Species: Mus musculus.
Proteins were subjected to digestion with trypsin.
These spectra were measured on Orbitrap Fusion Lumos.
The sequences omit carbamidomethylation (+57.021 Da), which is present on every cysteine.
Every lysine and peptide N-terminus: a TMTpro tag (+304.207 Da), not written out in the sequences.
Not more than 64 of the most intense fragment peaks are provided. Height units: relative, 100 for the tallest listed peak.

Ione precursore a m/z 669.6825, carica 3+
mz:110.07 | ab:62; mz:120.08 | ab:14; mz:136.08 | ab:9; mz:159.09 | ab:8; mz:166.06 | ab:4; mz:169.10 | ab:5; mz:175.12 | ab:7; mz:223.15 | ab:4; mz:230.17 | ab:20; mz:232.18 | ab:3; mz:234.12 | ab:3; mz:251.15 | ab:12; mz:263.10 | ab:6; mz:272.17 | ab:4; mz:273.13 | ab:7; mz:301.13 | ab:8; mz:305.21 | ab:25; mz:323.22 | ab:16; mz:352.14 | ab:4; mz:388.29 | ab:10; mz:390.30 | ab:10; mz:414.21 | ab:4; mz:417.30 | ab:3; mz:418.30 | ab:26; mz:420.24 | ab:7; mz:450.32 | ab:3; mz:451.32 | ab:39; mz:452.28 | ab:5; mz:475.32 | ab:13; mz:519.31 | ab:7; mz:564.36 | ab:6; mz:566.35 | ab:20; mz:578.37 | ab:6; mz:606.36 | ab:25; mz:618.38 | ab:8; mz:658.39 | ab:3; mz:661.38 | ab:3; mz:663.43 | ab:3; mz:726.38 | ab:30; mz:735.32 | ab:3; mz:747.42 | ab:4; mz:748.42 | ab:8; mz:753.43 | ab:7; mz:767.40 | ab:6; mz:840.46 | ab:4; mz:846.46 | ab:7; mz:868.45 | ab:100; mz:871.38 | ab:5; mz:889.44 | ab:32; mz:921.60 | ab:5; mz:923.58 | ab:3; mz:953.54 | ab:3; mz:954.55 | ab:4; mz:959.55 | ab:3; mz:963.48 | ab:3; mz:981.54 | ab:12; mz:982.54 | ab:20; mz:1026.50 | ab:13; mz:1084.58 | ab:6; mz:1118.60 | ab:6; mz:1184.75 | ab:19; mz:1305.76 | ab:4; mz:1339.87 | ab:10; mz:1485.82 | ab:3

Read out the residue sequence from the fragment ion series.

Taking the precursor at m/z 669.6825 with its charge of 3+, we get a neutral mass of 2006.026 Da.

y ladder, read from the C-terminal end, beginning with water plus a proton (19.018):
y1 451.32: +432.30 = K(+304.21)
y2 566.35: +115.03 = D
y3 726.38: +160.03 = C(+57.02)
y4 889.44: +163.06 = Y
y5 1026.50: +137.06 = H
Going from the last y ion to the whole peptide (MH+): 980.53 = a stretch that the mass alone does not identify

Stepping through the b ions from the N-terminus, beginning from a proton (1.007):
b1 418.30: +417.29 = L/I with the terminal +304.21
b2 475.32: +57.02 = G
b3 606.36: +131.04 = M
b4 753.43: +147.07 = F
b5 868.45: +115.02 = D
b6 981.54: +113.09 = L/I
b7 1118.60: +137.06 = H

Peptide match LGMFDLHYCDK; calc. mass 2006.025 Da. Caveat: nothing in these steps tells L from I.

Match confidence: 99%
Assigned peaks: 110.07 = Imm-H; 120.08 = Imm-F; 136.08 = Imm-Y; 223.15 = LH-CO internal; 251.15 = LH internal; 263.10 = FD internal; 273.13 = HY-CO internal; 301.13 = HY internal; 305.21 = intact tag; 390.30 = a1; 414.21 = LHY internal; 418.30 = b1; 451.32 = y1; 475.32 = b2; 566.35 = y2; 578.37 = a3; 606.36 = b3; 726.38 = y3; 753.43 = b4; 840.46 = a5; 868.45 = b5; 889.44 = y4; 953.54 = a6; 981.54 = b6; 1026.50 = y5; 1118.60 = b7